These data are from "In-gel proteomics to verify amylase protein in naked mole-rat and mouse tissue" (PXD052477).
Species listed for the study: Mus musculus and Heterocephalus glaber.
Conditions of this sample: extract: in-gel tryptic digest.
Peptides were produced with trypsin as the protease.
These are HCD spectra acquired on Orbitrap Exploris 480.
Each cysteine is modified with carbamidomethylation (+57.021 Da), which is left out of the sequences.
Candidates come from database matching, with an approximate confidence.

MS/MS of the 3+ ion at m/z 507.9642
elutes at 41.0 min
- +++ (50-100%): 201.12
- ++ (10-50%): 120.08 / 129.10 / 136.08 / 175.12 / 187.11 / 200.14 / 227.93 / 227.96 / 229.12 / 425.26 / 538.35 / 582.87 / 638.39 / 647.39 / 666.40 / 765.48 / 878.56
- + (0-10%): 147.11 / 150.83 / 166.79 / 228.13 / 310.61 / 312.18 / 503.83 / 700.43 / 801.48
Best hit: DLESAKLVQILHR, 0.99
Formula: C67H116N20O20
Theoretical neutral mass: 1520.8675 Da
Error: +2.2 ppm
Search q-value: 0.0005
Measured neutral mass: 1520.871 Da
Order taken from the database: D1-L2, S4-A5
Assigned peaks:
y1	175.12
internal-AK	200.14
a2	201.12
internal-VQ	228.13
b2	229.12
y2	312.18
y3	425.26
y8++	503.83
y4	538.35
y10++	582.87
y11-H2O++	638.39
y11++	647.39
y5	666.40
y6	765.48
y7	878.56